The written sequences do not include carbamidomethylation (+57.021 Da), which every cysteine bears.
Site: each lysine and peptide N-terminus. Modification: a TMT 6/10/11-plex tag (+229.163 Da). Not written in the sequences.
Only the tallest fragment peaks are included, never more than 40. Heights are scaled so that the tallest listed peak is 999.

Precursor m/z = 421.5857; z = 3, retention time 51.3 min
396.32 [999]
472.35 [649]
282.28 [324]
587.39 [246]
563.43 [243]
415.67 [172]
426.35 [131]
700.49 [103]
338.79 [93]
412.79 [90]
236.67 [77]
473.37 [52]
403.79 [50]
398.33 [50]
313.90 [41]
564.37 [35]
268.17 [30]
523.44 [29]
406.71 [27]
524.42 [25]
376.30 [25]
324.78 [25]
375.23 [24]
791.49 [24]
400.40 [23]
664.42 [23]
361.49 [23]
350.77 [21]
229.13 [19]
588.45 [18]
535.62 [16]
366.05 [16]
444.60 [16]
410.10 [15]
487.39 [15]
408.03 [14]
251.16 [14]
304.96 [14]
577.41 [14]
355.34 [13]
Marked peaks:
375.23	y3
472.35	y4
236.67	y4++
587.39	y5
700.49	y6
350.77	y6++
426.35	b2
563.43	b3
282.28	b3++
338.79	b4++
791.49	b5
396.32	b5++
398.33	a2
415.67	parent-H2O+++
473.37	y4 M+1
564.37	b3 M+1
588.45	y5 M+1
Interpretation: PVHIDPISR
Match probability: 0.99
Also possible: none close
Mods: only the fixed ones | Molecular formula: C54[13C]4H96N15[15N]O15 | Matched intensity: 85% | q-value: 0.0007 | Protein: RNA-binding protein 12B (RBM12B, Q8IXT5) | Measured neutral mass: 1261.735 Da | Order taken from the database: P1-V2, I7-R9

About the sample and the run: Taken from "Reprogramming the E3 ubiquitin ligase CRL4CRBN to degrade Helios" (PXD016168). Species of origin: Homo sapiens. Conditions of this sample: run type: fraction series; strain: Jurkat; material: cells; health: T-cell acute lymphoblastic leukemia cell line; time: 4 hours; tmt channels: vehicle (DMSO) x3, ALV1 1 µM, ALV2 1 µM; fraction: 13. Proteolytic enzyme: trypsin. Run on Orbitrap Fusion Lumos, fragmented with CID. Fragment tolerance: 0.5 m/z.